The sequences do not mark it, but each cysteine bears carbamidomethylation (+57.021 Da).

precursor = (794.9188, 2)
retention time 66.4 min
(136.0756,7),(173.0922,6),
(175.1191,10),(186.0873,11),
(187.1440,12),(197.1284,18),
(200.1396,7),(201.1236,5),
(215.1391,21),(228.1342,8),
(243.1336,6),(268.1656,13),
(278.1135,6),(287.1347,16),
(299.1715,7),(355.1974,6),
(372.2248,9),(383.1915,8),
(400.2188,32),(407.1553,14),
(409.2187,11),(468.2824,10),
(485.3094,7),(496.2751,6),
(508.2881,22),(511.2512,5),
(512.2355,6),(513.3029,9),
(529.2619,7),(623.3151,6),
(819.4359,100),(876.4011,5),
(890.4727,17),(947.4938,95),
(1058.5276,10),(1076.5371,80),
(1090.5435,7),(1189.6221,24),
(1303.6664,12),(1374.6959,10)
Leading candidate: ITANLEGAPVDVAYR [0.99]
Modified residues: none
Elemental formula: C70H113N19O23
Calculated mass: 1587.8257 Da
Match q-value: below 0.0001
Measured neutral mass: 1587.823 Da
Peak annotations: 136.08 (Imm-Y); 173.09 (TA internal); 175.12 (y1); 186.09 (AN internal); 187.14 (a2); 197.13 (b2-H2O); 200.14 (NL-CO internal); 215.14 (b2); 228.13 (NL internal); 243.13 (LE internal); 268.17 (b3-H2O); 287.13 (TAN internal); 299.17 (ANL internal); 372.22 (a4); 383.19 (b4-NH3); 400.22 (b4); 409.22 (y3); 485.31 (a5); 496.28 (b5-NH3); 508.29 (y4); 513.30 (b5); 623.32 (y5); 819.44 (y7); 890.47 (y8); 947.49 (y9); 1058.53 (y10-H2O); 1076.54 (y10); 1189.62 (y11); 1303.67 (y12); 1374.70 (y13)

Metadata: The origin of the sample is Methylocystis hydrogenophila. Sample details: strain: SC2; material: cells. The digesting enzyme was trypsin. Spectra were acquired on Q Exactive.